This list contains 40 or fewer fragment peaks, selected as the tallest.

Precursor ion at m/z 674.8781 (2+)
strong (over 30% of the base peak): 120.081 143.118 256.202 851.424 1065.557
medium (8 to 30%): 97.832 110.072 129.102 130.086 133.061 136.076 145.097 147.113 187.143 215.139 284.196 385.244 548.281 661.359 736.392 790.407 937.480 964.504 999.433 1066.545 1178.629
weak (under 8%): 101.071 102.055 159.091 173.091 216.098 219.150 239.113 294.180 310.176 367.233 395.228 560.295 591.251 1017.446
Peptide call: (+57.02)-LLTLDGGQVTFK
Probability correct: 80%
Other possibilities: none found
Fragment matches: 147.113 y1, 294.180 y2, 395.228 y3, 736.392 y7, 851.424 y8, 964.504 y9, 1065.557 y10, 1178.629 y11, 284.196 b2, 385.244 b3, 129.102 y1-H2O, 130.086 y1-NH3, 661.359 y6-H2O, 367.233 b3-H2O, 143.118 a1, 256.202 a2, 187.143 internal LT-CO, 215.139 internal LT, 101.071 immonium Q, 120.081 immonium F

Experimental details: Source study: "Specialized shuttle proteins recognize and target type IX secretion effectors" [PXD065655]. Sample origin: Flavobacterium johnsoniae. The sample: strain: CJ1827 (streptomycin-resistant derivative of ATCC 17061); material: cell lysate; medium: Casitone Yeast Extract (CYE); extract: anti-GFP co-immunoprecipitation after DSSO cross-linking. Digest: trypsin. MS used: Q Exactive Plus. These are deconvoluted peaks, so an ion of higher charge, the precursor included, can appear at its 1+ m/z.